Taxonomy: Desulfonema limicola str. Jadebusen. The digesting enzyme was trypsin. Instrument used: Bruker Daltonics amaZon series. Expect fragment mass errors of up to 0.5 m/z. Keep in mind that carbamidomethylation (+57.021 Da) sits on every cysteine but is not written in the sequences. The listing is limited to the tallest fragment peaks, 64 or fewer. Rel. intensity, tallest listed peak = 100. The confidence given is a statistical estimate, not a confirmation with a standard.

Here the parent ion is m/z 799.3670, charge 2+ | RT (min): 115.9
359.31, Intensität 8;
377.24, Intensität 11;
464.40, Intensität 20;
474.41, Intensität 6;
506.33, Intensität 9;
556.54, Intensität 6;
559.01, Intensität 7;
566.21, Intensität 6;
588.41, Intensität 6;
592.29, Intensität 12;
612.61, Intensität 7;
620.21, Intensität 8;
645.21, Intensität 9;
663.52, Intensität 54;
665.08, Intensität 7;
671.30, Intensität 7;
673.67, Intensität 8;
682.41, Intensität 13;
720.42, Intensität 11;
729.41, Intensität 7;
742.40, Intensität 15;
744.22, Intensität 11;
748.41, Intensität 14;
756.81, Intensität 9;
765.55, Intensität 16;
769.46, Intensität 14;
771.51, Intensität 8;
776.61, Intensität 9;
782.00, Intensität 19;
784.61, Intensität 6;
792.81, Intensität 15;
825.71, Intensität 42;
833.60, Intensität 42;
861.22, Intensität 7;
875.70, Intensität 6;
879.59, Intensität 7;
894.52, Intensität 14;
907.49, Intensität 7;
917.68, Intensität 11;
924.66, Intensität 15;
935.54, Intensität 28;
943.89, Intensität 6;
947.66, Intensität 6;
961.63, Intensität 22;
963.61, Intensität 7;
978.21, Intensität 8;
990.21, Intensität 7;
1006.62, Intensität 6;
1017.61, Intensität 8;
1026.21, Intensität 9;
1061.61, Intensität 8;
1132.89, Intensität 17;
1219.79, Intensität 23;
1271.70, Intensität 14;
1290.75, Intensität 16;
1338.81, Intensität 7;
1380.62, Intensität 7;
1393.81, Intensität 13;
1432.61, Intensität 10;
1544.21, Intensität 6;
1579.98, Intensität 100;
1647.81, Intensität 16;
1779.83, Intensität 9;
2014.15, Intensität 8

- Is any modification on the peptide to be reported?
  No, none.

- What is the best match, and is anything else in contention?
  FCASGLEGIAQSAMR (high, 99%)

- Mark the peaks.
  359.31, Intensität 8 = y3-H2O;
377.24, Intensität 11 = y3;
464.40, Intensität 20 = y4;
474.41, Intensität 6 = none;
506.33, Intensität 9 = b5-NH3;
556.54, Intensität 6 = none;
559.01, Intensität 7 = none;
566.21, Intensität 6 = none;
588.41, Intensität 6 = none;
592.29, Intensität 12 = y5;
612.61, Intensität 7 = none;
620.21, Intensität 8 = none;
645.21, Intensität 9 = none;
663.52, Intensität 54 = y6;
665.08, Intensität 7 = none;
671.30, Intensität 7 = none;
673.67, Intensität 8 = none;
682.41, Intensität 13 = none;
720.42, Intensität 11 = none;
729.41, Intensität 7 = none;
742.40, Intensität 15 = none;
744.22, Intensität 11 = none;
748.41, Intensität 14 = none;
756.81, Intensität 9 = none;
765.55, Intensität 16 = b7;
769.46, Intensität 14 = none;
771.51, Intensität 8 = none;
776.61, Intensität 9 = y7;
782.00, Intensität 19 = none;
784.61, Intensität 6 = none;
792.81, Intensität 15 = none;
825.71, Intensität 42 = none;
833.60, Intensität 42 = y8;
861.22, Intensität 7 = none;
875.70, Intensität 6 = none;
879.59, Intensität 7 = none;
894.52, Intensität 14 = none;
907.49, Intensität 7 = none;
917.68, Intensität 11 = b9-H2O;
924.66, Intensität 15 = none;
935.54, Intensität 28 = b9;
943.89, Intensität 6 = none;
947.66, Intensität 6 = none;
961.63, Intensität 22 = none;
963.61, Intensität 7 = none;
978.21, Intensität 8 = none;
990.21, Intensität 7 = none;
1006.62, Intensität 6 = b10;
1017.61, Intensität 8 = none;
1026.21, Intensität 9 = none;
1061.61, Intensität 8 = none;
1132.89, Intensität 17 = y11;
1219.79, Intensität 23 = y12;
1271.70, Intensität 14 = none;
1290.75, Intensität 16 = y13;
1338.81, Intensität 7 = none;
1380.62, Intensität 7 = none;
1393.81, Intensität 13 = none;
1432.61, Intensität 10 = none;
1544.21, Intensität 6 = none;
1579.98, Intensität 100 = none;
1647.81, Intensität 16 = none;
1779.83, Intensität 9 = none;
2014.15, Intensität 8 = none

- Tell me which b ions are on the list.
  b7, b9 and b10.

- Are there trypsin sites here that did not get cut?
  Zero missed sites.

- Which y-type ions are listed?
  y3, y4, y5, y6, y7, y8, y11, y12 and y13.